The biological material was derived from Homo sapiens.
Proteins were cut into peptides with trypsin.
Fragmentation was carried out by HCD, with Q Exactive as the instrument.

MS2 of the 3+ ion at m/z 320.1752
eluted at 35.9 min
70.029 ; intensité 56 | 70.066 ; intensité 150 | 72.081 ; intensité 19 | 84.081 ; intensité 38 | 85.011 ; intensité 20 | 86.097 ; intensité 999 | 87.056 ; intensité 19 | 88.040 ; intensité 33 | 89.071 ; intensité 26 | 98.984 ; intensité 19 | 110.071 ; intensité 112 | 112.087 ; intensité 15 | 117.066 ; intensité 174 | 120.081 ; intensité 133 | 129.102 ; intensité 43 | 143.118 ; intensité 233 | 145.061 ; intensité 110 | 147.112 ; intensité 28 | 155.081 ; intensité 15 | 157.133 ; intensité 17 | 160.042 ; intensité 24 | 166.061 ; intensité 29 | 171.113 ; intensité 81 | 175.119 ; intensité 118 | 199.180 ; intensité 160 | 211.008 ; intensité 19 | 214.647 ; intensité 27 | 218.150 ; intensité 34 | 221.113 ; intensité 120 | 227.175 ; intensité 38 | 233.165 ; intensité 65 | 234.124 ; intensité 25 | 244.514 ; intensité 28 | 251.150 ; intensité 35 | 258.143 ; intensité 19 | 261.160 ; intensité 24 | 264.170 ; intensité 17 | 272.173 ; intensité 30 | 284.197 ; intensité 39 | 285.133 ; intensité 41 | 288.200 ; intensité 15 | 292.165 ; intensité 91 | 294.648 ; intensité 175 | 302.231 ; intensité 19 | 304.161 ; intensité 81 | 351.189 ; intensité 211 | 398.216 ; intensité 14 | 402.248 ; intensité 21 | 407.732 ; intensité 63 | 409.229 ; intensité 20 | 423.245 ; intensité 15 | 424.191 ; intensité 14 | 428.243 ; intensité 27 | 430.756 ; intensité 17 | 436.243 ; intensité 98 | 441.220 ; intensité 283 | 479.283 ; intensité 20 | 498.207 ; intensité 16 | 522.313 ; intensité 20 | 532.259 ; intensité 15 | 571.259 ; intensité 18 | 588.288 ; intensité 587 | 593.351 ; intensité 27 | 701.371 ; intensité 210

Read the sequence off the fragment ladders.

Taking the precursor at m/z 320.1752 with its charge of 3+, we get a neutral mass of 957.504 Da.

The y series is read from the C-terminus and starts from water plus a proton (19.018):
y1 175.119: +156.101 = R
y2 304.161: +129.042 = E
y3 441.220: +137.059 = H
y4 588.288: +147.068 = F
y5 701.371: +113.083 = L/I
Intact peptide (MH+) less the final y ion: 257.14 = tentatively E + K, or R + T, order unknown

Starting from a proton (1.007), the b series reads from the N-terminus:
b2 145.061: +144.054 = tentatively G + S, order unknown
b3 258.143: +113.082 = L/I

Partial sequence: (144.054 Da)LLFHER. Each L may be isoleucine.

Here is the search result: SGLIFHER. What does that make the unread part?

- SG: calculated 144.053, observed 144.054
The peptide's calculated mass is 957.503 Da.

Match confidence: high, 99%
Fragment annotation: {"imm. L/I": 86.097, "imm. H": 110.071, "imm. R-NH3": 112.087, "a2": 117.066, "imm. F": 120.081, "int GL-CO": 143.118, "b2": 145.061, "int GL": 171.113, "y1": 175.119, "int LI-CO": 199.180, "y3++": 221.113, "int LI": 227.175, "int IF-CO": 233.165, "b3": 258.143, "int IF": 261.160, "int GLI": 284.197, "int FH": 285.133, "y4++": 294.648, "y2": 304.161, "y5++": 351.189, "int IFH": 398.216, "y6++": 407.732, "y3-NH3": 424.191, "y7++": 436.243, "y3": 441.220, "y4-NH3": 571.259, "y4": 588.288, "y5": 701.371}